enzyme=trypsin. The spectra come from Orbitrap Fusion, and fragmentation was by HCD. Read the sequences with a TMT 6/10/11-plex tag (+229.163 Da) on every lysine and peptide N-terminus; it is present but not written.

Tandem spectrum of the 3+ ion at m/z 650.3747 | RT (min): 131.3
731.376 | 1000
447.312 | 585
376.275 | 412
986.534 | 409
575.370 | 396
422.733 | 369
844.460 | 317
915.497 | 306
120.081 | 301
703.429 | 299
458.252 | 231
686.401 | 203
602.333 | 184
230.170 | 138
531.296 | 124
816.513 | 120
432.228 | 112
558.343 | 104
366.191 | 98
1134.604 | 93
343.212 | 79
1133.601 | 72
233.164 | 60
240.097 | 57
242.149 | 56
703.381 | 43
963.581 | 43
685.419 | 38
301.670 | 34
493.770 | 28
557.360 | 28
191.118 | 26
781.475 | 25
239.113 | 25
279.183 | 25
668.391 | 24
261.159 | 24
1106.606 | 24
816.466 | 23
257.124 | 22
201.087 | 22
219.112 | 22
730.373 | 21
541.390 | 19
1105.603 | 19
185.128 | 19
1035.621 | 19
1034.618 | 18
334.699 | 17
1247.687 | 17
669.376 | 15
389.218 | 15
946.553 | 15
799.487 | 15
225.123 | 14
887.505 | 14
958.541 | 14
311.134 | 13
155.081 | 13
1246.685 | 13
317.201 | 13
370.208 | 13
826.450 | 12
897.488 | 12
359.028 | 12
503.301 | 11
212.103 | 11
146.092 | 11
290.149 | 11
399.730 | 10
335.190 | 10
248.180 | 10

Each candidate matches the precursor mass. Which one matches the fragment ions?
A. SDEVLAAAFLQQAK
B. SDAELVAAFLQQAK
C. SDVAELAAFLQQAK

SDVAELAAFLQQAK, candidate C.

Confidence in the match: 0.99
Ion assignments: b5 731.376, y2 447.312, y1 376.275, b8 986.534, y3 575.370, b6 844.460, b7 915.497, Imm-F 120.081, y4 703.429, y4-NH3 686.401, b4 602.333, tag ion 230.170, b3 531.296, y5 816.513, b2 432.228, y3-NH3 558.343, b9 13C 1134.604, b9 1133.601, FL-CO internal 233.164, LQ internal 242.149, a5 703.381, y6 963.581, y4-H2O 685.419, y3-H2O 557.360, AF-CO internal 191.118, FL internal 261.159, a9 13C 1106.606, a6 816.466, QQ internal 257.124, AE internal 201.087, AF internal 219.112, a9 1105.603, LA internal 185.128, y7 13C 1035.621, y7 1034.618, b10 13C 1247.687, FLQ internal 389.218, y6-NH3 946.553, y5-NH3 799.487, a7 887.505, a8 958.541, b10 1246.685, b1 317.201, LQQ internal 370.208, b6-H2O 826.450, b7-H2O 897.488, a3 503.301, AAF internal 290.149